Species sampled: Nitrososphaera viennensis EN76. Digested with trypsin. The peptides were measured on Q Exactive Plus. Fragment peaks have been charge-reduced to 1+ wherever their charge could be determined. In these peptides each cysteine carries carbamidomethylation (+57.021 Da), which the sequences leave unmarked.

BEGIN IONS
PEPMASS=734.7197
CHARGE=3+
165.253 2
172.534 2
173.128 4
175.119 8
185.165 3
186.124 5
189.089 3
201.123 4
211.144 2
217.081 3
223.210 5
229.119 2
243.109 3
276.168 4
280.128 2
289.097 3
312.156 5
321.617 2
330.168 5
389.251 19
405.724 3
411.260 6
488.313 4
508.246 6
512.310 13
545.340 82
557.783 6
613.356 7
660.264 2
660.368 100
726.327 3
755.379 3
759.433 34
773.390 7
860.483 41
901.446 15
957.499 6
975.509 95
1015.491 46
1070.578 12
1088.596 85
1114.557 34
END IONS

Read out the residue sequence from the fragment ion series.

Precursor: m/z 734.7197; charge: 3+; neutral mass: 2201.137 Da.

Starting from water plus a proton (19.018), the y series reads from the C-terminus:
y1 175.119: +156.101 = R
y2 276.168: +101.049 = T
y3 389.251: +113.083 = L/I
y? 545.340: +156.089 = a mass that would fit R, or G + V
y? 660.368: +115.028 = D
y? 759.433: +99.065 = V
y? 860.483: +101.050 = T
y? 975.509: +115.026 = D
y? 1088.596: +113.087 = L/I
From the last y ion to the whole peptide (MH+): 1113.55 = an unread stretch

Start at 1.007 (a proton) and follow the b series from the N-terminus:
b2 211.144: +210.137 = a mass that would fit L/I + P
b4 411.260: +200.116 = a mass that would fit L/I + S, or T + V
b5 512.310: +101.050 = T
b6 613.356: +101.046 = T
b7 773.390: +160.034 = C(+57.02)
b8 901.446: +128.056 = Q
b9 1015.491: +114.045 = N
b10 1114.557: +99.066 = V

Reading, N- to C-terminus: (210.137 Da)(200.116 Da)TTCQNVLDTVD(156.089 Da)LTR (unresolved stretches are given as masses). I and L are not distinguished.

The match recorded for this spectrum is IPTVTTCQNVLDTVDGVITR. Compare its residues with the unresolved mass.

IP weighs 210.137, for the gap of 210.137.
TV weighs 200.116, for the gap of 200.116.
GV weighs 156.090, for the gap of 156.089.
Its calculated mass is 2201.136 Da, and the precursor gives 2201.137.

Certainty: high, 98%
Labelled peaks:
y6+: 660.368
y9+: 975.509
y10+: 1088.596
y5+: 545.340
b9+: 1015.491
y8+: 860.483
b10+: 1114.557
y7+: 759.433
y3+: 389.251
b8+: 901.446
b5+: 512.310
y10-H2O+: 1070.578
y1+: 175.119
b6+: 613.356
b7+: 773.390
y9-H2O+: 957.499
b4+: 411.260
internal LDT: 330.168
y3-H2O++: 186.124
internal LDT-H2O: 312.156
internal TV: 201.123
y2+: 276.168
internal TV-CO: 173.128
internal DT: 217.081
internal CQ: 289.097
internal QN: 243.109
internal DT-CO: 189.089
b7-H2O+: 755.379
b2+: 211.144
internal LD: 229.119